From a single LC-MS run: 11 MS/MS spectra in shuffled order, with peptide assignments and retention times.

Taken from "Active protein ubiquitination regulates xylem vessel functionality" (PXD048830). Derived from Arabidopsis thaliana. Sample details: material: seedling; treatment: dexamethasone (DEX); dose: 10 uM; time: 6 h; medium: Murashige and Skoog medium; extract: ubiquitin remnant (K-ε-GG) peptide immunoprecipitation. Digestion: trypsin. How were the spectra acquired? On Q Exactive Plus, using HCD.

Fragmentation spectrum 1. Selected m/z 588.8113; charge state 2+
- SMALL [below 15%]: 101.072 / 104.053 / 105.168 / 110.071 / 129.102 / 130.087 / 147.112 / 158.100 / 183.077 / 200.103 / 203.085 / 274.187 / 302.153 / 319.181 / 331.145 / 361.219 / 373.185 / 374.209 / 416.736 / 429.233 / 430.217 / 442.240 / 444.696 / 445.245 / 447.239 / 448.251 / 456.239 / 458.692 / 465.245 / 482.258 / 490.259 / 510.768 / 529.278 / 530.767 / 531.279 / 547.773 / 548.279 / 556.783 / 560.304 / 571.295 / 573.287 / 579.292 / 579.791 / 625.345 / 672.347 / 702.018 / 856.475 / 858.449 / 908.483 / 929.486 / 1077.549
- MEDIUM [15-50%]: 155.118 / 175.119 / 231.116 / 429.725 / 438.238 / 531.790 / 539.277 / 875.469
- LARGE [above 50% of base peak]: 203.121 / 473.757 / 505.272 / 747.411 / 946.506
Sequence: VMAQK[+114.0429]GSSVR, confident, 99%
Annotated peaks: Q immonium = 101.072; M immonium = 104.053; y1+ = 175.119; internal AQ = 200.103; internal MA = 203.085; a2+ = 203.121; b2+ = 231.116; y2+ = 274.187; b3+ = 302.153; internal MAQ = 331.145; y3+ = 361.219; y6++ = 374.209; y7-H2O++ = 429.233; y7-NH3++ = 429.725; y7++ = 438.238; internal AQK[+114.0429] = 442.240; y4+ = 448.251; y8-NH3++ = 465.245; y8++ = 473.757; y5+ = 505.272; y9-NH3++ = 530.767; y9++ = 539.277; b5+ = 672.347; y6+ = 747.411; y7-NH3+ = 858.449; y7+ = 875.469; y8-NH3+ = 929.486; y8+ = 946.506; y9+ = 1077.549
Eluted at 6.5 min

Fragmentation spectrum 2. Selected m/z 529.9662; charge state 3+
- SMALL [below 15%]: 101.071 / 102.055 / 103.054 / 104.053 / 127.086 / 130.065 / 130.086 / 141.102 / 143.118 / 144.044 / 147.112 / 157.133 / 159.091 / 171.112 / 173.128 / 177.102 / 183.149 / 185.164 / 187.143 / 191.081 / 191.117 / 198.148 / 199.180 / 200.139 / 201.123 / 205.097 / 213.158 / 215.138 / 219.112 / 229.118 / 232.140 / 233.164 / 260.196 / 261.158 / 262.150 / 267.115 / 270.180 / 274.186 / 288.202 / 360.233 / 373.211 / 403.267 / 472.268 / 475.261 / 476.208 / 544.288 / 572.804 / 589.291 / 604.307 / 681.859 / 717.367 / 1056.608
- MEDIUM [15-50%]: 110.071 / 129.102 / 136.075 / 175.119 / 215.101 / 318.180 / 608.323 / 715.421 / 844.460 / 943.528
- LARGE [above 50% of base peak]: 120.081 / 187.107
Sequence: DVLGFIVEGK[+114.0429]QIR, confident, 99%
Annotated peaks: Q immonium = 101.071; E immonium = 102.055; F immonium = 120.081; internal LG-CO = 143.118; internal LG = 171.112; y1+ = 175.119; internal GF-CO = 177.102; internal VL-CO = 185.164; a2+ = 187.107; internal VE-CO = 201.123; internal GF = 205.097; internal VL = 213.158; b2+ = 215.101; internal VE = 229.118; internal FI-CO = 233.164; internal FI = 261.158; internal VLG = 270.180; y2+ = 288.202; internal LGF = 318.180; y7++ = 472.268; y5+ = 715.421; y6+ = 844.460; y7+ = 943.528; y8+ = 1056.608
Eluted at 78.1 min

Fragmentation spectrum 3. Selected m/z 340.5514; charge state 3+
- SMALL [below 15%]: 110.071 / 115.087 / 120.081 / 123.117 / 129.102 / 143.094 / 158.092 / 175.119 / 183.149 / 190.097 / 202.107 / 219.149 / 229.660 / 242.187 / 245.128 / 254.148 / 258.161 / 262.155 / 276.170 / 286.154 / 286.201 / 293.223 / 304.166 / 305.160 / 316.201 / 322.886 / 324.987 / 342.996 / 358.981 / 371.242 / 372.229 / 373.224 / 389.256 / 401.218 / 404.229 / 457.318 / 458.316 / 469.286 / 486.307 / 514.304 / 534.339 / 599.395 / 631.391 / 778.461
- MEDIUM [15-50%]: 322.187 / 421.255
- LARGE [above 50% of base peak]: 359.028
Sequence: IKFPLVFR, confident, 99%
Annotated peaks: F immonium = 120.081; y1-NH3+ = 158.092; y1+ = 175.119; b2+ = 242.187; y2-NH3+ = 305.160; y5++ = 316.201; y2+ = 322.187; b3-H2O+ = 371.242; b3-NH3+ = 372.229; internal KFP = 373.224; b3+ = 389.256; y3-NH3+ = 404.229; y3+ = 421.255; a4+ = 458.316; b4+ = 486.307; y4+ = 534.339; b5+ = 599.395; y5+ = 631.391; y6+ = 778.461
Eluted at 71.3 min

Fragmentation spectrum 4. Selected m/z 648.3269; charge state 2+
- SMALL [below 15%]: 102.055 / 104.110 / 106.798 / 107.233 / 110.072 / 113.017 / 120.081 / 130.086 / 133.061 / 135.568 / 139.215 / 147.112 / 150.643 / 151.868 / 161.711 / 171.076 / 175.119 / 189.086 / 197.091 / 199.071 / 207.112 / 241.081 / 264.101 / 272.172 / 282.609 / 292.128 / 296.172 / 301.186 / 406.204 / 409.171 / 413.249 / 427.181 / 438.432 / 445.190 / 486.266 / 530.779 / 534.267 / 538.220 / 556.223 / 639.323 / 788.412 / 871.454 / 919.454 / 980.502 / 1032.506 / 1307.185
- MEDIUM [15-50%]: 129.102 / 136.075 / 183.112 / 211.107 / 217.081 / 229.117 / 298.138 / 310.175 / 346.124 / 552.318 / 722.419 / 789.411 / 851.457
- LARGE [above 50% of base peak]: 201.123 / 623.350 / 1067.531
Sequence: EVSEEVAK[+114.0429]YK, confident, 99%
Annotated peaks: a1+ = 102.055; y1-H2O+ = 129.102; y1-NH3+ = 130.086; Y immonium = 136.075; y1+ = 147.112; internal SE-CO = 189.086; internal SE-H2O = 199.071; a2+ = 201.123; b2-H2O+ = 211.107; internal SE = 217.081; b2+ = 229.117; b3-H2O+ = 298.138; y2+ = 310.175; internal SEE = 346.124; internal K[+114.0429]Y = 406.204; internal VAK[+114.0429] = 413.249; b4-H2O+ = 427.181; b4+ = 445.190; y8++ = 534.267; y3+ = 552.318; b5-H2O+ = 556.223; y4+ = 623.350; precursor-H2O++ = 639.323; y5+ = 722.419; y6+ = 851.457; y7+ = 980.502; y8+ = 1067.531
Eluted at 25.7 min

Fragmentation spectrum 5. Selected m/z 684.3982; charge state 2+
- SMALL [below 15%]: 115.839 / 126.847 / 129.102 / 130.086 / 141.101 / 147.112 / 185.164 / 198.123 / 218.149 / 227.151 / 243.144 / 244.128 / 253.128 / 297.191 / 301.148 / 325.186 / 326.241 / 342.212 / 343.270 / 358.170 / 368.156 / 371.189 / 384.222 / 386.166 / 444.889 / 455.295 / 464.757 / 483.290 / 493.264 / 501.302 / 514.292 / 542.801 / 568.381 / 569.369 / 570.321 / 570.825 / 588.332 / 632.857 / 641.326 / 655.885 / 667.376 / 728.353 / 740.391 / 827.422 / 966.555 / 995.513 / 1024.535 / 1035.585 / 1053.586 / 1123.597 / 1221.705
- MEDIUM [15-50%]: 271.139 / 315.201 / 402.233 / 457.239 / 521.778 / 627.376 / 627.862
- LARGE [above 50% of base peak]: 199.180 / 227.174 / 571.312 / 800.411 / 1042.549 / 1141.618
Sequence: LIVK[+114.0429]DPSVSPAK, confident, 99%
Annotated peaks: y1-H2O+ = 129.102; y1-NH3+ = 130.086; y1+ = 147.112; a2+ = 199.180; y2+ = 218.149; b2+ = 227.174; y3-H2O+ = 297.191; y3+ = 315.201; b3+ = 326.241; internal VK[+114.0429] = 342.212; internal K[+114.0429]D = 358.170; internal PSVS = 371.189; y4-H2O+ = 384.222; y4+ = 402.233; internal IVK[+114.0429] = 455.295; internal VK[+114.0429]D = 457.239; y5-H2O+ = 483.290; y5+ = 501.302; y9++ = 521.778; b4+ = 568.381; y6-H2O+ = 570.321; y10++ = 571.312; y6+ = 588.332; y7-H2O+ = 667.376; y8+ = 800.411; b8+ = 966.555; y9-H2O+ = 1024.535; b9-H2O+ = 1035.585; y9+ = 1042.549; b9+ = 1053.586; y10-H2O+ = 1123.597; y10+ = 1141.618
Eluted at 32.6 min

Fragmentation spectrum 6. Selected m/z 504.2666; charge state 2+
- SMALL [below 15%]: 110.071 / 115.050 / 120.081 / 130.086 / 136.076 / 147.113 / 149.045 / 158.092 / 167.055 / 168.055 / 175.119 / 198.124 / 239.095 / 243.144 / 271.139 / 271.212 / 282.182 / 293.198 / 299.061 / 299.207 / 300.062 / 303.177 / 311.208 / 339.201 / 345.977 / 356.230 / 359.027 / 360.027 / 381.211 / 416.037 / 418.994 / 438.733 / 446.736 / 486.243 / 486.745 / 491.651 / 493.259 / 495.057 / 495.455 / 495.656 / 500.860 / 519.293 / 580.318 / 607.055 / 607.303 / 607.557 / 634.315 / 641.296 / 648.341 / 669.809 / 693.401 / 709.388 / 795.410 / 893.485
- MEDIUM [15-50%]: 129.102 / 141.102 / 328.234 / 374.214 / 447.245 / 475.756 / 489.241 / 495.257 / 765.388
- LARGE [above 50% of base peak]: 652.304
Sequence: K[+114.0429]LYDAQR, confident, 99%
Annotated peaks: Y immonium = 136.076; y1-NH3+ = 158.092; y1+ = 175.119; y2+ = 303.177; a2+ = 328.234; b2-NH3+ = 339.201; b2+ = 356.230; y3+ = 374.214; y4+ = 489.241; precursor-H2O++ = 495.257; b3+ = 519.293; b4+ = 634.315; y5+ = 652.304; y6+ = 765.388
Eluted at 8.8 min

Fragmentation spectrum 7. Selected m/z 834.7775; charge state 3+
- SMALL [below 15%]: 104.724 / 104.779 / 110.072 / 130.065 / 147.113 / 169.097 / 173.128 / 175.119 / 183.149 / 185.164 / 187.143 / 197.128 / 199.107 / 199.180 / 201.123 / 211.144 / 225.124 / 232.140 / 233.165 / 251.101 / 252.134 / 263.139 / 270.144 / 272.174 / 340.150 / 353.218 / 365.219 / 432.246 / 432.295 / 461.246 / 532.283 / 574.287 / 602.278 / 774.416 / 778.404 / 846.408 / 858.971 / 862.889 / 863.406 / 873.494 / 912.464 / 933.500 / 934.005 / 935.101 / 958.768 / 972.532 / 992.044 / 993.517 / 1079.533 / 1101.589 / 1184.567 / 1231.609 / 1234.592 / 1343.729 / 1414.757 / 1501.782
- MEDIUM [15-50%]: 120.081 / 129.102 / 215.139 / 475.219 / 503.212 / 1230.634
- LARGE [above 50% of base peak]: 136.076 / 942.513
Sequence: QLDYVPATISALEEVVK[+114.0429]ATQGR, confident, 99%
Annotated peaks: Y immonium = 136.076; internal PA = 169.097; internal IS-CO = 173.128; y1+ = 175.119; internal TI-CO = 187.143; internal VP = 197.128; internal IS = 201.123; internal TI = 215.139; b2-NH3+ = 225.124; y2+ = 232.140; internal PAT-H2O = 252.134; internal YV = 263.139; internal PAT = 270.144; b3-NH3+ = 340.150; y4+ = 461.246; internal DYVP = 475.219; b4-NH3+ = 503.212; y5+ = 532.283; b5-NH3+ = 602.278; y6+ = 774.416; y7+ = 873.494; y17-H2O++ = 933.500; y17-NH3++ = 934.005; y17++ = 942.513; y18++ = 992.044; y9+ = 1101.589; y10+ = 1230.634; y11+ = 1343.729; y12+ = 1414.757; y13+ = 1501.782
Eluted at 99.4 min

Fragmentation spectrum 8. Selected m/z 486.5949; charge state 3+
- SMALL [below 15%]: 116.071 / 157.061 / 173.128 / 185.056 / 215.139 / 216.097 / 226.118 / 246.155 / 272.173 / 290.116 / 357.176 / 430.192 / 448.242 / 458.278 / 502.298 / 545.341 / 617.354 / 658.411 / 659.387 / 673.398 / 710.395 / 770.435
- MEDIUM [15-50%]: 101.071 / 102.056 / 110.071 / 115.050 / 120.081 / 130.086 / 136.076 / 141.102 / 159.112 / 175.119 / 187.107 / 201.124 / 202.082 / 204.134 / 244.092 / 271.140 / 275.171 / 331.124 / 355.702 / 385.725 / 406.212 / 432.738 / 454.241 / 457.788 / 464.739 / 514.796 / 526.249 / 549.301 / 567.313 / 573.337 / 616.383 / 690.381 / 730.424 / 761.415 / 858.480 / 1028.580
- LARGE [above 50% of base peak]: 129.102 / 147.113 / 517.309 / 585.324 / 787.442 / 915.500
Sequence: VSNELGAGNVK[+114.0429]GAK, confident, 99%
Annotated peaks: E immonium = 102.056; y1-H2O+ = 129.102; y1-NH3+ = 130.086; y1+ = 147.113; a2+ = 159.112; b2+ = 187.107; y2-NH3+ = 201.124; internal GNV = 271.140; y3+ = 275.171; internal SNE = 331.124; internal NEL = 357.176; b4+ = 430.192; y10++ = 514.796; y4+ = 517.309; b5-NH3+ = 526.249; y5+ = 616.383; y6+ = 730.424; y7+ = 787.442; y8+ = 858.480; y9+ = 915.500; y10+ = 1028.580
Eluted at 19.7 min

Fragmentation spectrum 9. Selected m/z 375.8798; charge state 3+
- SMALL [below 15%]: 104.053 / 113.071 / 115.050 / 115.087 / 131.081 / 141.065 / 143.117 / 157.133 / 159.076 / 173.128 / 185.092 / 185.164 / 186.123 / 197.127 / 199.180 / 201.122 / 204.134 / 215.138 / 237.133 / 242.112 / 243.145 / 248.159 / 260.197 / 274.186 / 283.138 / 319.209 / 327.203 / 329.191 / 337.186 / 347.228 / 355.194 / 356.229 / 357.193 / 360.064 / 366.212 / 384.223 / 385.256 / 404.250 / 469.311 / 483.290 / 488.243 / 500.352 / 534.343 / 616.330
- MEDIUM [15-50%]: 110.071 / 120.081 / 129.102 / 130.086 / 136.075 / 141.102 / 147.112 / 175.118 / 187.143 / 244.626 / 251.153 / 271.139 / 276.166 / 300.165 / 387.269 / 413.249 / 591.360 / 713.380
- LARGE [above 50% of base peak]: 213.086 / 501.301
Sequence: GK[+114.0429]IPDPGSLK, confident, 99%
Annotated peaks: y1-H2O+ = 129.102; y1-NH3+ = 130.086; y1+ = 147.112; internal PGS = 242.112; y5++ = 251.153; y2+ = 260.197; b2-NH3+ = 283.138; b2+ = 300.165; y3+ = 347.228; internal PGSL = 355.194; y7++ = 357.193; a3+ = 385.256; y4+ = 404.250; b3+ = 413.249; y5-H2O+ = 483.290; y5+ = 501.301; y6+ = 616.330; y7+ = 713.380
Eluted at 32.9 min

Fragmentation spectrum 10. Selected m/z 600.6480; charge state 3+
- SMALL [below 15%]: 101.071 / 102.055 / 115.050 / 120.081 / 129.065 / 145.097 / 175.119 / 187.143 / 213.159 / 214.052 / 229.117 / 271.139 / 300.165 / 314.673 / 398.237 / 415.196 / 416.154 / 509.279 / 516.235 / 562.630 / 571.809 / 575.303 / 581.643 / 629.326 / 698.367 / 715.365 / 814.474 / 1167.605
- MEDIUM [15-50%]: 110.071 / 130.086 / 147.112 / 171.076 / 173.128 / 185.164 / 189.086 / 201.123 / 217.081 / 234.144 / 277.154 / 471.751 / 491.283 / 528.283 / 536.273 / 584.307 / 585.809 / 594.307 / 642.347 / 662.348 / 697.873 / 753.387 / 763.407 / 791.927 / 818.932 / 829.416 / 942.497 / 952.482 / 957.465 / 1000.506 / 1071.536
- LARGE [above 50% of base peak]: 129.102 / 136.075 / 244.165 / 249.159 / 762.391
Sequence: YIEAGVSEHAK[+114.0429]SLGPK, confident, 99%
Annotated peaks: internal AG-CO = 101.071; E immonium = 102.055; H immonium = 110.071; internal AG = 129.065; y1-H2O+ = 129.102; y1-NH3+ = 130.086; Y immonium = 136.075; y1+ = 147.112; internal SL-CO = 173.128; internal SE-CO = 189.086; internal SL = 201.123; internal SE = 217.081; y2+ = 244.165; a2+ = 249.159; b2+ = 277.154; y10-H2O++ = 575.303; y10++ = 584.307; y12++ = 662.348; y13++ = 697.873; y14-H2O++ = 753.387; y14++ = 762.391; y7+ = 814.474; y15++ = 818.932; y10+ = 1167.605
Eluted at 34.7 min

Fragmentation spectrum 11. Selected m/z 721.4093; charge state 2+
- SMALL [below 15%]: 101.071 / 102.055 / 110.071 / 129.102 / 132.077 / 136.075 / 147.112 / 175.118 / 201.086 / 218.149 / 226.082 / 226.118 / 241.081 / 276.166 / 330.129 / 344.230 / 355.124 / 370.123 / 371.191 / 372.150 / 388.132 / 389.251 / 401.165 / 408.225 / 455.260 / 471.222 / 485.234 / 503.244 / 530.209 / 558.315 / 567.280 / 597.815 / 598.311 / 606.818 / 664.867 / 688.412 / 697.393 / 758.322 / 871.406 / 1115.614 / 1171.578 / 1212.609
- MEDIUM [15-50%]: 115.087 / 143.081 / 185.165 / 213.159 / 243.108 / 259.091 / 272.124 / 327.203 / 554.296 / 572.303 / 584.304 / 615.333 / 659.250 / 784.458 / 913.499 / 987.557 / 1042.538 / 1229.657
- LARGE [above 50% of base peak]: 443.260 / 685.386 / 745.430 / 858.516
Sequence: IVNQELGGK[+114.0429]ITR, confident, 99%
Annotated peaks: Q immonium = 101.071; E immonium = 102.055; y1+ = 175.118; a2+ = 185.165; b2+ = 213.159; y2+ = 276.166; b3+ = 327.203; internal QEL = 371.191; internal NQE = 372.150; y3+ = 389.251; b4+ = 455.260; internal VNQE = 471.222; internal NQEL = 485.234; y9++ = 558.315; b5-NH3+ = 567.280; b5+ = 584.304; y10-NH3++ = 606.818; y10++ = 615.333; y11++ = 664.867; y5+ = 688.412; b6+ = 697.393; y6+ = 745.430; y7+ = 858.516; y8+ = 987.557; y9+ = 1115.614; y10+ = 1229.657
Eluted at 32.3 min